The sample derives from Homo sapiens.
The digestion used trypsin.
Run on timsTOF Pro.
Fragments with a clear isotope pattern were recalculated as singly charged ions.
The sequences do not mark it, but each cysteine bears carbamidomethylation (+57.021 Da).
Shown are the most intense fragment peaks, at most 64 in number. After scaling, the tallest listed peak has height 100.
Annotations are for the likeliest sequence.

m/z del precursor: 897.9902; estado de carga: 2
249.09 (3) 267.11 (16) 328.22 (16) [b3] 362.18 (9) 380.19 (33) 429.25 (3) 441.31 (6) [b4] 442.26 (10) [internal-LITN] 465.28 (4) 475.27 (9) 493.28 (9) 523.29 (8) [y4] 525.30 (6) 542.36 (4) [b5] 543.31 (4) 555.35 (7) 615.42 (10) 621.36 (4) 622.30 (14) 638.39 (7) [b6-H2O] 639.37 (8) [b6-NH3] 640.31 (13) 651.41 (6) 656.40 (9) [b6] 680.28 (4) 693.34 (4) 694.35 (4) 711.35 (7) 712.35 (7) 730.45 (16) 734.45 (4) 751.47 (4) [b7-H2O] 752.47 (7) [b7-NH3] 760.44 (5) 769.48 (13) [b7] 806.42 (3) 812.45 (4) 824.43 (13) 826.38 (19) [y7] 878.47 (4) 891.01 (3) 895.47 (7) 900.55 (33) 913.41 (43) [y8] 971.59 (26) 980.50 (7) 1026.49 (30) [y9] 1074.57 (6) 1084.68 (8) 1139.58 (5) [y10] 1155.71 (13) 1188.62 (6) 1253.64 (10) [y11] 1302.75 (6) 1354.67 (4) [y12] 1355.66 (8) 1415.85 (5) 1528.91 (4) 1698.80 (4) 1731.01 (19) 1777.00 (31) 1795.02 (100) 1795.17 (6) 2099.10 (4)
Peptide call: TILITNLLSGMDYNVK
Probability correct: 99%
Elemental formula: C80H135N19O25S
Precursor error: +3.4 ppm
Intensity explained: 28%
Bond coverage: 8 of 15
Specificity: one end was not made by the enzyme